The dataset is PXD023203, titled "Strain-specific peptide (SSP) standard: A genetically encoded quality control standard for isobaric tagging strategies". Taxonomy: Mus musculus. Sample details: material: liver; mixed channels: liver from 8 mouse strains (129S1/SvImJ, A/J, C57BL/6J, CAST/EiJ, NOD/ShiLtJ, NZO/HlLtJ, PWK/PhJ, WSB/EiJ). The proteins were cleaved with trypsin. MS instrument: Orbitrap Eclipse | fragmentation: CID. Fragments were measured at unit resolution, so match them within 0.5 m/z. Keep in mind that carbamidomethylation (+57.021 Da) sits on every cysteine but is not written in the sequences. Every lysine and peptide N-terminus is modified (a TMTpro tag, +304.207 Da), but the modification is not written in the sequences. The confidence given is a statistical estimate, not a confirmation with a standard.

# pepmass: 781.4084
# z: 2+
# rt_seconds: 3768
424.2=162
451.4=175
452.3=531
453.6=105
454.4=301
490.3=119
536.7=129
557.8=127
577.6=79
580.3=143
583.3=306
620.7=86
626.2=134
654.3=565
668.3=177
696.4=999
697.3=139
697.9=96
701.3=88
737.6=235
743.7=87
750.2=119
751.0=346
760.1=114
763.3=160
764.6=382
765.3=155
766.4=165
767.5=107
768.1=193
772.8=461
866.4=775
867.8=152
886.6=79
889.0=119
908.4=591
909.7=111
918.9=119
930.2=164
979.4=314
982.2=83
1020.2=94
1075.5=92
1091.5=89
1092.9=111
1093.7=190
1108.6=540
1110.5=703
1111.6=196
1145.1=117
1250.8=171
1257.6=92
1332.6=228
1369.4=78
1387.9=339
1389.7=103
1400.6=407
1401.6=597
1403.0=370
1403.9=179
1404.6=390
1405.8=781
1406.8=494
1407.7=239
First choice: FMAPDIEAAHR
Est. probability: 99%
Precursor error: -1.3 ppm | Order not fixed by the main ion series: P4-D5, I6-E7, A8-R11
Interpreted peaks: 454.4 [y4], 696.4 [y6], 908.4 [y8], 979.4 [y9], 490.3 [y9(2+)], 1110.5 [y10], 452.3 [b1], 654.3 [b3], 866.4 [b5], 1108.6 [b7], 424.2 [a1], 583.3 [b2 or y5], 697.3 [y6 13C], 1111.6 [y10 13C]